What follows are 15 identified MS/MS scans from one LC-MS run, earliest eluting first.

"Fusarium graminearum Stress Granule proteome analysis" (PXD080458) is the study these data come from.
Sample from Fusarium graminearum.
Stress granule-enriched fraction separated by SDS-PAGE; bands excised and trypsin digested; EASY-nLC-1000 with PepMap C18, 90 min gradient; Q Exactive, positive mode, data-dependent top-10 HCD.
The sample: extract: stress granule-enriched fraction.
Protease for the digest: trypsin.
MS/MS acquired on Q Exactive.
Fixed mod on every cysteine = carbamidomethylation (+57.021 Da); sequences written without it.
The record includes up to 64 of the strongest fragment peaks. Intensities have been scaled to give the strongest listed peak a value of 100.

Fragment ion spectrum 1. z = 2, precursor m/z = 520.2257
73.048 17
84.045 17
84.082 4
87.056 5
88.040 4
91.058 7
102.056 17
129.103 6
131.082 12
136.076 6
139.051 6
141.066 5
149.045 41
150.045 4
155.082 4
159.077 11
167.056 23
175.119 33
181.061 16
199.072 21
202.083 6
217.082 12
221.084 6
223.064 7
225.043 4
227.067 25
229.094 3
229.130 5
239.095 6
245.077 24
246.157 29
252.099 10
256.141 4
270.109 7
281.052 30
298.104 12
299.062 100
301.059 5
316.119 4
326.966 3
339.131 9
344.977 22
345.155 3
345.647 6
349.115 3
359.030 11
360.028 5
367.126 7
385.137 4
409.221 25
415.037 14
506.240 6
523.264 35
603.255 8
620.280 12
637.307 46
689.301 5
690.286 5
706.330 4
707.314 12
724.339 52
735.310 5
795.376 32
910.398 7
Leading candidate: EDASNNYAR, probability 0.99
Explained intensity: 51%
Protein: Tubulin alpha chain (TUB1, Q5I2J3)
Peak labels:
175.12 → y1
246.16 → y2
409.22 → y3
523.26 → y4
637.31 → y5
724.34 → y6
795.38 → y7
910.40 → y8
245.08 → b2
229.13 → y2-NH3
506.24 → y4-NH3
620.28 → y5-NH3
706.33 → y6-H2O
707.31 → y6-NH3
227.07 → b2-H2O
298.10 → b3-H2O
385.14 → b4-H2O
102.06 → a1
217.08 → a2
131.08 → internal AS-CO
141.07 → internal AS-H2O
159.08 → internal AS
202.08 → internal SN
229.09 → internal NN
84.05 → imm(E-H2O)
87.06 → imm(N)
88.04 → imm(D)
136.08 → imm(Y)

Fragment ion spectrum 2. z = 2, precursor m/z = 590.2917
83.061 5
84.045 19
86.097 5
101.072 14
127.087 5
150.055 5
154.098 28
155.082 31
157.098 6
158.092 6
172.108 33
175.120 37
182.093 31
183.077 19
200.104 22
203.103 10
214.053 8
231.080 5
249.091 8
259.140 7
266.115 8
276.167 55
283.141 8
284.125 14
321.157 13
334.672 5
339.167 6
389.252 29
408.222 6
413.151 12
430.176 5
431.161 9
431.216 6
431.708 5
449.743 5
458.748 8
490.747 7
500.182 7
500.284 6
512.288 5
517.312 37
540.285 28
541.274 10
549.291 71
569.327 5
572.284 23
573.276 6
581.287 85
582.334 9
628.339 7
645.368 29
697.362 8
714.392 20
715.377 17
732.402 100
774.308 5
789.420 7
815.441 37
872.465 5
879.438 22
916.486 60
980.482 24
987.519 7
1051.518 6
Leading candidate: QATM(ox)SQQITR, probability 0.99
Explained intensity: 71%
Protein: Uncharacterized protein (FUG_LOCUS531, A0A2H3FL54)
Peak labels:
175.12 → y1
276.17 → y2
389.25 → y3
517.31 → y4
645.37 → y5
732.40 → y6
879.44 → y7
980.48 → y8
490.75 → y8++
1051.52 → y9
200.10 → b2
158.09 → y1-NH3
259.14 → y2-NH3
500.28 → y4-NH3
628.34 → y5-NH3
714.39 → y6-H2O
715.38 → y6-NH3
815.44 → y7-CH4SO
431.22 → y7-H2O++
431.71 → y7-NH3++
916.49 → y8-CH4SO
458.75 → y8-CH4SO++
987.52 → y9-CH4SO
182.09 → b2-H2O
183.08 → b2-NH3
283.14 → b3-H2O
284.13 → b3-NH3
430.18 → b4-H2O
431.16 → b4-NH3
774.31 → b7-NH3
101.07 → a1
172.11 → a2
581.29 → prec-H2O++
231.08 → internal TM(ox)-H2O
249.09 → internal TM(ox)
84.05 → imm(Q-NH3)
86.10 → imm(L/I)

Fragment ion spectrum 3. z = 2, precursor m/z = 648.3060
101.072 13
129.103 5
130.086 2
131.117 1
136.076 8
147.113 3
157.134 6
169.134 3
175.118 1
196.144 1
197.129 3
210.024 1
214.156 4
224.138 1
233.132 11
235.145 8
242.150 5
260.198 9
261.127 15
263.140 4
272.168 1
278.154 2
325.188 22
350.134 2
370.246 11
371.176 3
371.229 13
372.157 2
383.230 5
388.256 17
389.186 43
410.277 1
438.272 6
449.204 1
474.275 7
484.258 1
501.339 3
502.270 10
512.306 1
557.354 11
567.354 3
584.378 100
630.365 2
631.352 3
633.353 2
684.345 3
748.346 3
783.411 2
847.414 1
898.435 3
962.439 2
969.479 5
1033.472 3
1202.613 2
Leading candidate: VYADVNQSM(ox)PR, probability 0.90
Explained intensity: 14%
Peak labels:
175.12 → y1
272.17 → y2
748.35 → y6
847.41 → y7
962.44 → y8
1033.47 → y9
263.14 → b2
449.20 → b4
684.35 → y6-CH4SO
783.41 → y7-CH4SO
898.44 → y8-CH4SO
969.48 → y9-CH4SO
235.15 → a2
101.07 → imm(Q)
136.08 → imm(Y)

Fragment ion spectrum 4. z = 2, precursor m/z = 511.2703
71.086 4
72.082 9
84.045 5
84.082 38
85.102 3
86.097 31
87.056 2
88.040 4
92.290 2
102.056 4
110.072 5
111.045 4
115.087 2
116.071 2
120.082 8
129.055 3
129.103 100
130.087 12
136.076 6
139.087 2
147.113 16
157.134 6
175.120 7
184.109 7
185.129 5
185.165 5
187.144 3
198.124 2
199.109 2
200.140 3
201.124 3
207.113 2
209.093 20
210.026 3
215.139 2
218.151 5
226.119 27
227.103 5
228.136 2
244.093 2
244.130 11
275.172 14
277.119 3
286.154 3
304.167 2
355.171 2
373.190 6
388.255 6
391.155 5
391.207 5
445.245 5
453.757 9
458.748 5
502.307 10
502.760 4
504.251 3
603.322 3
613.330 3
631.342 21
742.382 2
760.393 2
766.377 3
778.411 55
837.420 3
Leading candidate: DKFENLGAK, probability 0.99
Explained intensity: 73%
Protein: Heat shock protein 60 (FUG_LOCUS356236, A0A4U9FH96)
Peak labels:
147.11 → y1
218.15 → y2
275.17 → y3
388.26 → y4
631.34 → y6
778.41 → y7
453.76 → y8++
244.13 → b2
129.10 → y1-H2O
130.09 → y1-NH3
200.14 → y2-H2O
201.12 → y2-NH3
613.33 → y6-H2O
445.25 → y8-NH3++
226.12 → b2-H2O
227.10 → b2-NH3
373.19 → b3-H2O
88.04 → a1
502.76 → prec-NH3++
228.14 → internal NL
244.09 → internal EN
277.12 → internal FE
504.25 → internal FENL
84.05 → imm(E-H2O)
84.08 → imm(K-NH3)
86.10 → imm(L/I)
87.06 → imm(N)
102.06 → imm(E)
120.08 → imm(F)

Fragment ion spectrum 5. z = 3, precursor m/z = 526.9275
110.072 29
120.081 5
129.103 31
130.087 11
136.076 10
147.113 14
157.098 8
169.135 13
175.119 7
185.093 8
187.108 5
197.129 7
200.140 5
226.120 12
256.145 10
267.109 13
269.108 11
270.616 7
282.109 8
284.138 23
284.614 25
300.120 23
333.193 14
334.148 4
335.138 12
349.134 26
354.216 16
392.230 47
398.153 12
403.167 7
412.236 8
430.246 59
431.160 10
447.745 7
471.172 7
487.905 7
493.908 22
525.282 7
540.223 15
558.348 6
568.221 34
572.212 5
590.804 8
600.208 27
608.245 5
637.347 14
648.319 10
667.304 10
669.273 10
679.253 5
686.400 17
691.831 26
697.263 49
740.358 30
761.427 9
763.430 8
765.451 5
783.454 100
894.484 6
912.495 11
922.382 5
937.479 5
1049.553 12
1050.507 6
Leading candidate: VPSDMHEPGAKPWK, probability 0.99
Explained intensity: 76%
Protein: Large ribosomal subunit protein mL44 (FUG_LOCUS511907, A0A2H3HRB0)
Peak labels:
147.11 → y1
333.19 → y2
430.25 → y3
686.40 → y6
783.45 → y7
392.23 → y7++
912.50 → y8
1049.55 → y9
525.28 → y9++
590.80 → y10++
648.32 → y11++
691.83 → y12++
740.36 → y13++
493.91 → y13+++
197.13 → b2
334.15 → b6++
129.10 → y1-H2O
130.09 → y1-NH3
412.24 → y3-H2O
894.48 → y8-H2O
447.75 → y8-H2O++
169.14 → a2
157.10 → internal PS-CO
185.09 → internal PS
200.14 → internal AK
226.12 → internal PGA
256.15 → internal PW-CO
267.11 → internal HE
269.11 → internal MH
282.11 → internal PSD-H2O
284.14 → internal PW
300.12 → internal PSD
354.22 → internal PGAK
398.15 → internal MHE
431.16 → internal PSDM
568.22 → internal PSDMH
637.35 → internal PGAKPW
697.26 → internal PSDMHE
110.07 → imm(H)

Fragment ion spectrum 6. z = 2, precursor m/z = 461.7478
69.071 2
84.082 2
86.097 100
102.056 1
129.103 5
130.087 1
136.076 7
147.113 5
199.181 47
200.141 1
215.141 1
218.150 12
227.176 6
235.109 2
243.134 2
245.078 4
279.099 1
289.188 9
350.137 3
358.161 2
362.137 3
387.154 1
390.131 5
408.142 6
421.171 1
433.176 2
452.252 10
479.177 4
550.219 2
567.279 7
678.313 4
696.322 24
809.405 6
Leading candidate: LIEDYAAK, probability 0.99
Explained intensity: 97%
Peak labels:
147.11 → y1
218.15 → y2
289.19 → y3
452.25 → y4
567.28 → y5
696.32 → y6
809.41 → y7
227.18 → b2
129.10 → y1-H2O
130.09 → y1-NH3
200.14 → y2-H2O
678.31 → y6-H2O
199.18 → a2
215.14 → internal IE-CO
235.11 → internal YA
243.13 → internal IE
245.08 → internal ED
279.10 → internal DY
350.14 → internal DYA
358.16 → internal IED
390.13 → internal EDY-H2O
408.14 → internal EDY
421.17 → internal DYAA
479.18 → internal EDYA
84.08 → imm(K-NH3)
86.10 → imm(L/I)
102.06 → imm(E)
136.08 → imm(Y)

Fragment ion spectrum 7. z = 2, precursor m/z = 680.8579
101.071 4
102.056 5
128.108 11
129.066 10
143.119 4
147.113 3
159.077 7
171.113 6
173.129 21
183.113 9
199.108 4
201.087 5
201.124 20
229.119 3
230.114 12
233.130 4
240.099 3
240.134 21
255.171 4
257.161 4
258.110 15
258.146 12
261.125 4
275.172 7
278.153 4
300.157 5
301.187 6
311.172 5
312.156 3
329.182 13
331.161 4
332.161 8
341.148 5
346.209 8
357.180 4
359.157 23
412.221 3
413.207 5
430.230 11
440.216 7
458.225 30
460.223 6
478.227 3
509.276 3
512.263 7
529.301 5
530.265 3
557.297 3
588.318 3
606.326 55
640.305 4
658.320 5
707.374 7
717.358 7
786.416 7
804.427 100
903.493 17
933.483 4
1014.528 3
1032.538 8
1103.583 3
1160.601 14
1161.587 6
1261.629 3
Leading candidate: VTGAEVPTPYAQK, probability 0.99
Explained intensity: 87%
Peak labels:
147.11 → y1
275.17 → y2
346.21 → y3
509.28 → y4
606.33 → y5
707.37 → y6
804.43 → y7
903.49 → y8
1032.54 → y9
1103.58 → y10
1160.60 → y11
201.12 → b2
258.15 → b3
329.18 → b4
458.23 → b5
557.30 → b6
257.16 → y2-H2O
786.42 → y7-H2O
1014.53 → y9-H2O
183.11 → b2-H2O
240.13 → b3-H2O
311.17 → b4-H2O
440.22 → b5-H2O
173.13 → a2
301.19 → a4
430.23 → a5
529.30 → a6
129.07 → internal GA
159.08 → internal TG
171.11 → internal PT-CO
199.11 → internal PT
201.09 → internal AE
229.12 → internal EV
230.11 → internal TGA
233.13 → internal PY-CO
240.10 → internal GAE-H2O
258.11 → internal GAE
261.13 → internal PY
300.16 → internal AEV
332.16 → internal PYA
357.18 → internal GAEV
359.16 → internal TGAE
460.22 → internal PYAQ
530.27 → internal PTPYA
658.32 → internal PTPYAQ
101.07 → imm(Q)
102.06 → imm(E)

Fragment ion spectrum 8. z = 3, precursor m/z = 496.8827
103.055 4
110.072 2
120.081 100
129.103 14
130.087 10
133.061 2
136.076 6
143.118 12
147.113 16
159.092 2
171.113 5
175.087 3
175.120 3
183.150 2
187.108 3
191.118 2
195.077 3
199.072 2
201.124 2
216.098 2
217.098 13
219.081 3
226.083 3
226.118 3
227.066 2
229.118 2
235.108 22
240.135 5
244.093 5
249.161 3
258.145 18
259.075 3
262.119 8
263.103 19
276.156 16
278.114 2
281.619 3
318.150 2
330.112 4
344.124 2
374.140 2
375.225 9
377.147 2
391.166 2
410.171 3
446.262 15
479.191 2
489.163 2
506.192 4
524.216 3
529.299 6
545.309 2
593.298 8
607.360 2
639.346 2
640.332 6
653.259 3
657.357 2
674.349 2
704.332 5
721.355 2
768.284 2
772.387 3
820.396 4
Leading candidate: FDFNEDQM(ox)AVEK, probability 0.99
Explained intensity: 77%
Protein: Transaldolase (FUG_LOCUS55326, A0A4E9E673)
Peak labels:
147.11 → y1
276.16 → y2
375.23 → y3
446.26 → y4
593.30 → y5
721.36 → y6
263.10 → b2
410.17 → b3
524.22 → b4
653.26 → b5
768.28 → b6
129.10 → y1-H2O
130.09 → y1-NH3
258.15 → y2-H2O
529.30 → y5-CH4SO
657.36 → y6-CH4SO
704.33 → y6-NH3
772.39 → y7-CH4SO
235.11 → a2
143.12 → internal AV-CO
171.11 → internal AV
201.12 → internal VE-CO
216.10 → internal NE-CO
219.08 → internal M(ox)A
226.08 → internal NE-H2O
229.12 → internal VE
244.09 → internal NE
262.12 → internal FN
318.15 → internal M(ox)AV
377.15 → internal DFN
506.19 → internal DFNE
120.08 → imm(F)

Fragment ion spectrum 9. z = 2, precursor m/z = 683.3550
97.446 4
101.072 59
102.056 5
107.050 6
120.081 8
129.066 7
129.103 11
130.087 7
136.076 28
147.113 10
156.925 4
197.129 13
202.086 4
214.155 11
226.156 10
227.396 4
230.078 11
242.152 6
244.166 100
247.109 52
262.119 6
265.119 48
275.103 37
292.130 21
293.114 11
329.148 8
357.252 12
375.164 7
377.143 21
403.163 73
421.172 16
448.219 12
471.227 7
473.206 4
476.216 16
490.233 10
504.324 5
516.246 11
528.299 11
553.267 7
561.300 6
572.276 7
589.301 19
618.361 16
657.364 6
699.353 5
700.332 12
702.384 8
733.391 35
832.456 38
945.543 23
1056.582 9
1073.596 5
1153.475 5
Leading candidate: EYQIVDNFLPK, probability 0.99
Explained intensity: 78%
Protein: Small ribosomal subunit protein uS5 (FUG_LOCUS289739, A0A2H3FY04)
Peak labels:
147.11 → y1
244.17 → y2
357.25 → y3
504.32 → y4
618.36 → y5
733.39 → y6
832.46 → y7
945.54 → y8
1073.60 → y9
293.11 → b2
421.17 → b3
129.10 → y1-H2O
130.09 → y1-NH3
226.16 → y2-H2O
1056.58 → y9-NH3
528.30 → y9-H2O++
275.10 → b2-H2O
403.16 → b3-H2O
516.25 → b4-H2O
102.06 → a1
265.12 → a2
214.16 → internal QI-CO
230.08 → internal DN
242.15 → internal QI
262.12 → internal NF
292.13 → internal YQ
329.15 → internal VDN
377.14 → internal DNF
476.22 → internal VDNF
490.23 → internal DNFL
101.07 → imm(Q)
120.08 → imm(F)
136.08 → imm(Y)

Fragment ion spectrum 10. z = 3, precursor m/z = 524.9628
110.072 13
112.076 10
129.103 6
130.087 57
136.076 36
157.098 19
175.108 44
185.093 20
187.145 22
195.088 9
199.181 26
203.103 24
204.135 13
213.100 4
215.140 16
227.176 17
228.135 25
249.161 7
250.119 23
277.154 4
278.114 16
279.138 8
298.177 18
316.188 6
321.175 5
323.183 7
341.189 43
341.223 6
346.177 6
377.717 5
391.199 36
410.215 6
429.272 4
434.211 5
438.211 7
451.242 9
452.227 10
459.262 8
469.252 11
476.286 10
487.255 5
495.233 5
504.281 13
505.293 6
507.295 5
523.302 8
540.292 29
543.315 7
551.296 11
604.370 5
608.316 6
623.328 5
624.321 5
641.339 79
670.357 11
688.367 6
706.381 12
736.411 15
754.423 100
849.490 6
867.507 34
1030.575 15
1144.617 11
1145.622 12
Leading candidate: TTLLNYILTAQHGK, probability 0.99
Explained intensity: 81%
Peak labels:
204.14 → y2
469.25 → y4
540.29 → y5
641.34 → y6
321.18 → y6++
754.42 → y7
377.72 → y7++
867.51 → y8
1030.58 → y9
1144.62 → y10
736.41 → y13++
203.10 → b2
316.19 → b3
429.27 → b4
543.32 → b5
706.38 → b6
129.10 → y1-H2O
130.09 → y1-NH3
323.18 → y3-H2O
451.24 → y4-H2O
452.23 → y4-NH3
623.33 → y6-H2O
849.49 → y8-H2O
185.09 → b2-H2O
298.18 → b3-H2O
688.37 → b6-H2O
175.11 → a2
187.15 → internal TL-CO
195.09 → internal HG
199.18 → internal LL-CO
215.14 → internal TL
227.18 → internal LL
228.14 → internal LN
249.16 → internal YI-CO
250.12 → internal NY-CO
277.15 → internal YI
278.11 → internal NY
391.20 → internal LNY
438.21 → internal TAQH
504.28 → internal LLNY
110.07 → imm(H)
136.08 → imm(Y)
1145.62 → y10 13C

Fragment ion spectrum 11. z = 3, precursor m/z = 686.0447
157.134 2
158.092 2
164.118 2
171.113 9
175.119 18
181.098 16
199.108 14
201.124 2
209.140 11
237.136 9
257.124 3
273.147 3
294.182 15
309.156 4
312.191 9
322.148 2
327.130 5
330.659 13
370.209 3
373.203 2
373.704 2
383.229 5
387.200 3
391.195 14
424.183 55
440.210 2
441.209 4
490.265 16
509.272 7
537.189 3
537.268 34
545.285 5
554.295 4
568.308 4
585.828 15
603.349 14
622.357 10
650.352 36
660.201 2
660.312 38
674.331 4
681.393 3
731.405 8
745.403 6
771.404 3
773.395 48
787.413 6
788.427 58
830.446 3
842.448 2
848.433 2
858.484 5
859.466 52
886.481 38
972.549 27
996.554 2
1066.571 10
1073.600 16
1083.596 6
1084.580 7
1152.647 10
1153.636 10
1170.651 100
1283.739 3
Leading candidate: HVPPNDIIPTLAGQLVTDR, probability 0.99
Explained intensity: 91%
Protein: Ribosomal RNA-processing protein 40 (FUG_LOCUS55240, A0A4U9F230)
Peak labels:
175.12 → y1
391.20 → y3
490.27 → y4
603.35 → y5
731.41 → y6
788.43 → y7
859.47 → y8
972.55 → y9
1073.60 → y10
1170.65 → y11
585.83 → y11++
1283.74 → y12
237.14 → b2
545.29 → b5
273.15 → b5++
660.31 → b6
330.66 → b6++
773.40 → b7
387.20 → b7++
886.48 → b8
1084.58 → b10
158.09 → y1-NH3
771.40 → y7-NH3
1152.65 → y11-H2O
322.15 → b6-NH3++
1066.57 → b10-H2O
209.14 → a2
745.40 → a7
858.48 → a8
171.11 → internal PT-CO
181.10 → internal PT-H2O
199.11 → internal PT
201.12 → internal VT
257.12 → internal AGQ
294.18 → internal VPP
309.16 → internal PPN
312.19 → internal IPT
327.13 → internal PND
370.21 → internal LAGQ
383.23 → internal PTLA
424.18 → internal PPND
537.27 → internal PPNDI
568.31 → internal PTLAGQ
650.35 → internal PPNDII

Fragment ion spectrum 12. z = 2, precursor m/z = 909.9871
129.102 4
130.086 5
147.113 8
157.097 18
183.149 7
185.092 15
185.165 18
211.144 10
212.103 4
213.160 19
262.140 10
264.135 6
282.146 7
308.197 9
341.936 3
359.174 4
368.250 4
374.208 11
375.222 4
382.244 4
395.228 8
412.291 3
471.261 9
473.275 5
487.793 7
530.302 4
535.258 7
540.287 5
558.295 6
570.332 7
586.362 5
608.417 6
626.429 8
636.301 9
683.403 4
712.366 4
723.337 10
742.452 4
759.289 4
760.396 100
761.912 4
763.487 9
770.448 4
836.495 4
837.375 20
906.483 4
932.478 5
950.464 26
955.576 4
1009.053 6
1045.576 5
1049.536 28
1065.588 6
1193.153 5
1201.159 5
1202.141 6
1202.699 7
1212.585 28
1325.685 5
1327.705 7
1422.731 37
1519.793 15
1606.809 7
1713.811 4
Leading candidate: LVSPPLYVLNSTCLDK, probability 0.99
Explained intensity: 76%
Protein: Eukaryotic translation initiation factor 2 subunit alpha (FUG_LOCUS356207, A0A2H3FK64)
Peak labels:
147.11 → y1
262.14 → y2
375.22 → y3
535.26 → y4
636.30 → y5
723.34 → y6
837.38 → y7
950.46 → y8
1049.54 → y9
1212.59 → y10
1325.69 → y11
1422.73 → y12
1519.79 → y13
760.40 → y13++
1606.81 → y14
213.16 → b2
770.45 → b7
129.10 → y1-H2O
130.09 → y1-NH3
185.17 → a2
742.45 → a7
157.10 → internal SP-CO
183.15 → internal PL-CO
185.09 → internal SP
211.14 → internal PL
264.14 → internal SPP-H2O
282.15 → internal SPP
308.20 → internal PPL
374.21 → internal PLY
395.23 → internal SPPL
471.26 → internal PPLY
473.28 → internal PLYV
570.33 → internal PPLYV
586.36 → internal PLYVL

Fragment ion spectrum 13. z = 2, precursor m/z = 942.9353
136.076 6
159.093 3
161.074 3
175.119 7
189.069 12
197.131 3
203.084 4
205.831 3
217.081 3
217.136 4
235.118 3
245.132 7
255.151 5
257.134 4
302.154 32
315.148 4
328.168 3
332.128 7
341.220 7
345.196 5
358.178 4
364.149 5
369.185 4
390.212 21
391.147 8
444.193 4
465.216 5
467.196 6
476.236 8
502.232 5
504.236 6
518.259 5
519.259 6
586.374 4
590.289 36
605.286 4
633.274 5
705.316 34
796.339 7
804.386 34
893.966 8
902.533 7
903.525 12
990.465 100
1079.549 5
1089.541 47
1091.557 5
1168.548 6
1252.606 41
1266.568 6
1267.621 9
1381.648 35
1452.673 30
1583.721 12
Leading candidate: GMIMAEYVWVDAEGGTR, probability 0.99
Explained intensity: 78%
Peak labels:
175.12 → y1
390.21 → y4
519.26 → y5
590.29 → y6
705.32 → y7
804.39 → y8
990.47 → y9
1089.54 → y10
1252.61 → y11
1381.65 → y12
1452.67 → y13
1583.72 → y14
189.07 → b2
302.15 → b3
504.24 → b5
633.27 → b6
796.34 → b7
502.23 → y5-NH3
161.07 → a2
476.24 → a5
203.08 → internal MA
217.14 → internal MI-CO
245.13 → internal MI
332.13 → internal MAE
364.15 → internal AEY
136.08 → imm(Y)
159.09 → imm(W)

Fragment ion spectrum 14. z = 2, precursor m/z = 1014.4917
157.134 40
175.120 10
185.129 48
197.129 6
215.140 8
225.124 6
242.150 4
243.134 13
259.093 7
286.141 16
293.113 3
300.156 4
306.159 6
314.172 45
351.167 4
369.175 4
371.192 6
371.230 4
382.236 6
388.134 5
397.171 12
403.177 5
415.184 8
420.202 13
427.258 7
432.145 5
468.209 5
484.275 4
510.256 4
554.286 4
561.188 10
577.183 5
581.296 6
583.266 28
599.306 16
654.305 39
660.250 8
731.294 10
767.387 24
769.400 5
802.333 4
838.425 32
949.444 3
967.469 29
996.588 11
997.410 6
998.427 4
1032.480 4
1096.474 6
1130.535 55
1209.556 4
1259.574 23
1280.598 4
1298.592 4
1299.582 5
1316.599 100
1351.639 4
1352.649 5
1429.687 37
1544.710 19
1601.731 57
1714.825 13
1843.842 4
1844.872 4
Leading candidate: ALELGDLGEYEALAYNMR, probability 0.99
Explained intensity: 81%
Protein: Uncharacterized protein (FUG_LOCUS179095, A0A2H3GNQ7)
Peak labels:
175.12 → y1
306.16 → y2
420.20 → y3
583.27 → y4
654.31 → y5
767.39 → y6
838.43 → y7
967.47 → y8
1130.54 → y9
1259.57 → y10
1316.60 → y11
1429.69 → y12
1544.71 → y13
1601.73 → y14
1714.83 → y15
1843.84 → y16
185.13 → b2
314.17 → b3
427.26 → b4
484.28 → b5
599.31 → b6
403.18 → y3-NH3
1298.59 → y11-H2O
1299.58 → y11-NH3
581.30 → b6-H2O
157.13 → a2
215.14 → internal LE-CO
225.12 → internal LE-H2O
243.13 → internal LE
286.14 → internal LGD
293.11 → internal EY
300.16 → internal ELG
415.18 → internal ELGD

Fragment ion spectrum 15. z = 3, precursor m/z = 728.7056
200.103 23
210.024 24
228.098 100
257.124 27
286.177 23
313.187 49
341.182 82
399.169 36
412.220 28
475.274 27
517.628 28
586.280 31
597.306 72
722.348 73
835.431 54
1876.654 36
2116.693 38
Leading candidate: (ac)-ANIAQGIPWDQLIEFANNK, probability 0.90
Explained intensity: 63%
Peak labels:
722.35 → y6
835.43 → y7
228.10 → b2
341.18 → b3
412.22 → b4
200.10 → a2
313.19 → a3
257.12 → internal AQG
399.17 → internal PWD